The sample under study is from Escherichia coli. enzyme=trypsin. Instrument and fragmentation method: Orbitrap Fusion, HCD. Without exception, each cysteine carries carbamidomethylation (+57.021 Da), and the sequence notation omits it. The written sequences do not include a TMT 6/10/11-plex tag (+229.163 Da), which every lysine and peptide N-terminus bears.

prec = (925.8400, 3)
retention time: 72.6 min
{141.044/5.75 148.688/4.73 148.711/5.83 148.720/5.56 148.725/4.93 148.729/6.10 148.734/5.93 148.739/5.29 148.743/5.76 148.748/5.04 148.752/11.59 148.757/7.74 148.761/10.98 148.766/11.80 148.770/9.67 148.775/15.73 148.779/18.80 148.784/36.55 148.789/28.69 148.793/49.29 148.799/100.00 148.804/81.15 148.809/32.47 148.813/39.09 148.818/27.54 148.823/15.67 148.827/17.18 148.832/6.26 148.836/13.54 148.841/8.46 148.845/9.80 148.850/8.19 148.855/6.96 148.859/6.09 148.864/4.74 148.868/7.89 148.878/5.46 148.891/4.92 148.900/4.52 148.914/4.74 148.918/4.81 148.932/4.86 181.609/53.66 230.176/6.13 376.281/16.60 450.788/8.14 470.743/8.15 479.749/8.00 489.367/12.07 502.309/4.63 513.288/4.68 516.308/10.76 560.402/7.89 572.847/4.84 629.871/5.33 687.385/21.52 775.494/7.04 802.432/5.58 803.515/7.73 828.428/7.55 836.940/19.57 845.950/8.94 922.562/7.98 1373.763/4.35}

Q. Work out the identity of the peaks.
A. y1 at 376.281 | y2 at 489.367 | y3 at 560.402 | y5 at 775.494 | y6 at 922.562 | b3 at 803.515 | b4 2+ at 450.788 | b5 2+ at 516.308 | b6 2+ at 572.847 | b7 2+ at 629.871 | b8 at 1373.763 | b8 2+ at 687.385 | b10 2+ at 802.432 | b11 2+ at 845.950 | b11-H2O 2+ at 836.940

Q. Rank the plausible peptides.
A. KSEPMLNDTESYFNTAIK, probability 99%

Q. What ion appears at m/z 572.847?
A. Identity of m/z 572.847: b6 2+ - the first 6 residues (KSEPML), charge 2+.

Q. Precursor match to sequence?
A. From the calculated m/z, 925.8329, an error of +7.7 ppm follows.

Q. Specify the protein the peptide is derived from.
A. Maltose operon periplasmic protein (malM, P03841), residues 251 to 268.